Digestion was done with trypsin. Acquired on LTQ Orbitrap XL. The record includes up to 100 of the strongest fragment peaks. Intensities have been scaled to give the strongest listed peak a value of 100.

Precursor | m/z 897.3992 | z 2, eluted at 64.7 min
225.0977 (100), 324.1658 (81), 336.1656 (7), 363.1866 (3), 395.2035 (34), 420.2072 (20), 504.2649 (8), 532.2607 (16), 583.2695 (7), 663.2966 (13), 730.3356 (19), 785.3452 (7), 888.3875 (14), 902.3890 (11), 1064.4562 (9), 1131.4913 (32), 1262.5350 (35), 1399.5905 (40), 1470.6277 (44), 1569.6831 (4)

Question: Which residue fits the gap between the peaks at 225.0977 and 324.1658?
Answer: Observed difference: 99.0681. Matching residue: valine (V). Residue mass: 99.0684.

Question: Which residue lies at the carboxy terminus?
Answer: Lysine, symbol K.

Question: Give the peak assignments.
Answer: [(363.1866, "y3+ +SEK"), (420.2072, "y4+ +G"), (583.2695, "y5+ +Y"), (730.3356, "y6+ +F"), (902.3890, "y8+ +GD"), (1131.4913, "y10+ +TQ"), (1262.5350, "y11+ +M"), (1399.5905, "y12+ +H"), (1470.6277, "y13+ +A"), (1569.6831, "y14+ +V"), (785.3452, "y14++"), (225.0977, "b2+ +SH"), (324.1658, "b3+ +V"), (395.2035, "b4+ +A"), (532.2607, "b5+ +H"), (663.2966, "b6+ +M"), (1064.4562, "b10+"), (504.2649, "a5+"), (888.3875, "parent-H2O++")]

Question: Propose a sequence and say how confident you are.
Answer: SHVAHMTQGDFYGSEK
Estimated probability: 99%